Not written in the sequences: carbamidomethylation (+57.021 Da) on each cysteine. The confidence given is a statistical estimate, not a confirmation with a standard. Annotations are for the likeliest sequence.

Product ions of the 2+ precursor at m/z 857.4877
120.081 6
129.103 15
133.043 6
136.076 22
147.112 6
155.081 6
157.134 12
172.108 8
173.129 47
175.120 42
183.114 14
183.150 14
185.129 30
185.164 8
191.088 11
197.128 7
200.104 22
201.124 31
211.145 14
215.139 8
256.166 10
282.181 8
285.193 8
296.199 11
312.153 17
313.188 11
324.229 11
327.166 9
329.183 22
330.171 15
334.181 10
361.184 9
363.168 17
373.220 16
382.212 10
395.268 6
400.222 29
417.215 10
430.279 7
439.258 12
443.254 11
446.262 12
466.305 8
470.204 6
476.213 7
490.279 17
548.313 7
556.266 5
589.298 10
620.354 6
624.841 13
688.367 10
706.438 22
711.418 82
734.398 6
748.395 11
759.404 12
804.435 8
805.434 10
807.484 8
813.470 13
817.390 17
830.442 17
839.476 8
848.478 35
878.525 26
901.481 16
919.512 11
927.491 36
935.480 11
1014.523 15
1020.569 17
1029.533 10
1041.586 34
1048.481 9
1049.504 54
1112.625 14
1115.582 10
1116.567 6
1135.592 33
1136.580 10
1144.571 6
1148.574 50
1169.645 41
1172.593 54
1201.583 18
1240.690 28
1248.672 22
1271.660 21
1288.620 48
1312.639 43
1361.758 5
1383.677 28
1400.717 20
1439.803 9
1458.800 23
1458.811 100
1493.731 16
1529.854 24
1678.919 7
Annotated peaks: 175.120 = y1 | 373.220 = y3 | 711.418 = y7 | 848.478 = y8 | 919.512 = y9 | 1020.569 = y10 | 1135.592 = y11 | 1248.672 = y12 | 624.841 = y12++ | 1361.758 = y13 | 1458.811 = y14 | 1529.854 = y15 | 185.129 = b2 | 256.166 = b3 | 466.305 = b5 | 157.134 = a2 | 282.181 = internal LAP | 324.229 = internal PLL | 395.268 = internal LAPL | 439.258 = internal PLLD | 443.254 = internal LLDT
Likeliest peptide: ALAPLLDTAHPGALPTR (secure)
Explained intensity: 28%; Bonds covered: 11 of 16; Protein match: N-acylneuraminate cytidylyltransferase (neuA, A0ABY3YZH3); Protein's organism: Streptomyces rimosus; Neutral mass: 1712.961 Da; Residues whose order the peaks leave open: A1-L2, P11-L14, P15-T16

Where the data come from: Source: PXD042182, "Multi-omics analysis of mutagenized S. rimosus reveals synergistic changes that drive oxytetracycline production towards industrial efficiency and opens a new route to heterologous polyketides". The sample was obtained from Streptomyces rimosus subsp. rimosus. Sample conditions: material: cells. Proteolysis: trypsin. Data were collected on Q Exactive HF. Note that fragments of known charge are reported as if singly charged.